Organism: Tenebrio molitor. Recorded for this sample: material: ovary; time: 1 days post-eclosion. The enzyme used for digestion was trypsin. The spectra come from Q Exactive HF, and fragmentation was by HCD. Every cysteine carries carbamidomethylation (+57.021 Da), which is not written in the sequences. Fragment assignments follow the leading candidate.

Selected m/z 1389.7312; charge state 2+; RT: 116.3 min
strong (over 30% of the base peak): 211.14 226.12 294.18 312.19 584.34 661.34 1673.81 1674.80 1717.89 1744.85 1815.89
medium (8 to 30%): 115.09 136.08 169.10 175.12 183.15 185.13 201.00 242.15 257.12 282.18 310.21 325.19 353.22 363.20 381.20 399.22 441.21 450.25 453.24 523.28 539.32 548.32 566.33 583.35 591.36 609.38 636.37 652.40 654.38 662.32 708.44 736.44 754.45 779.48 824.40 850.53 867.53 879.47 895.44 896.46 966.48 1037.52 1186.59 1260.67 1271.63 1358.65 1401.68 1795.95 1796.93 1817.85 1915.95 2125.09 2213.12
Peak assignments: 175.12 (y1 +R), 450.25 (y4 +GFA), 661.34 (y6 +PN), 824.40 (y7 +Y), 895.44 (y8 +A), 966.48 (y9 +A), 1037.52 (y10 +A), 1271.63 (y12 +AY), 1358.65 (y13 +S), 1673.81 (y16 +PAF), 1744.85 (y17 +A), 1815.89 (y18 +A), 2125.09 (y21 +PLV), 185.13 (b2 +LA), 353.22 (b4 +AP), 654.38 (b7 +LTS), 636.37 (b7-H2O), 242.15 (internal VAA), 282.18 (internal APL), 294.18 (internal PLT-H2O), 310.21 (internal PLV), 312.19 (internal PLT), 399.22 (internal PLTS), 136.08 (imm. Y), 1674.80 (y16 isotope)
Top candidate: LAAPLTSPLVAAPAFSAYAAAYPNGFAR, almost certain
Mods: none | Formula: C131H196N32O35 | Monoisotopic mass: 2777.4541 Da | Share of listed intensity explained: 49% | Bond coverage: 15 of 27 | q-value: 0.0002 | Precursor neutral mass: 2777.448 Da